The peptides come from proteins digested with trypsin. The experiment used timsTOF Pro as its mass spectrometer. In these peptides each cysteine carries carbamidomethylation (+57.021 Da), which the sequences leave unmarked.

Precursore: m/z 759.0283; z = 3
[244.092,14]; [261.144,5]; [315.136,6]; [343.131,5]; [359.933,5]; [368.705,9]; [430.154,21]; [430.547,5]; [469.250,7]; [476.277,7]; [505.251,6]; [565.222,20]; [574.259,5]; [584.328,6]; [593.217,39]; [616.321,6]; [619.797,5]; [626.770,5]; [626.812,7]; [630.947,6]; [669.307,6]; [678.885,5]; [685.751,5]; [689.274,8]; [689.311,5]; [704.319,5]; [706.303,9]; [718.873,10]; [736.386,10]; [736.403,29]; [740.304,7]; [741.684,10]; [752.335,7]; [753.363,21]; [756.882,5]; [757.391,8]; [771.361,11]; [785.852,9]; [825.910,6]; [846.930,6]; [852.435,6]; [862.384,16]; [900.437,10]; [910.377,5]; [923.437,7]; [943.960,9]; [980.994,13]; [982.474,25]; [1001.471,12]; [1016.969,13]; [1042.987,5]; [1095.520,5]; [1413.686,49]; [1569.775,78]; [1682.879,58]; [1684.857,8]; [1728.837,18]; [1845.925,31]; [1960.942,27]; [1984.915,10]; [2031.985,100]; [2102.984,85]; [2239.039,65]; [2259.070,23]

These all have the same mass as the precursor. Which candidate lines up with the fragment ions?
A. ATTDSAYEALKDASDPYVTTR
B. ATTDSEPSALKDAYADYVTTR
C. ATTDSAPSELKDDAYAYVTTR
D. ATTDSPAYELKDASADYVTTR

A fits best.

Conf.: confident
Peak annotations:
- y19, 2102.984
- y6, 736.403
- parent-NH3^3, 753.363
- y15, 1728.837
- y18^2, 1001.471
- y16^2, 900.437
- y13^2, 718.873
- y18-NH3, 1984.915
- y6^2, 368.705
- y17^2, 943.960
- y4, 476.277
- y11^2, 626.812
- b13^2, 669.307
- y9^2, 505.251
- b14-NH3^2, 704.319
- b9, 910.377
- y19-H2O^2, 1042.987
Likely interfering peptide: DQADYIGVPEAGPFKPDHYR, 3+, precursor 759.03. Ions: b2 244.092, b4 430.154, b5 593.217, b6 706.303, y12 1413.686, y14 1569.775, y16 1845.925, y17 1960.942, y18 2031.985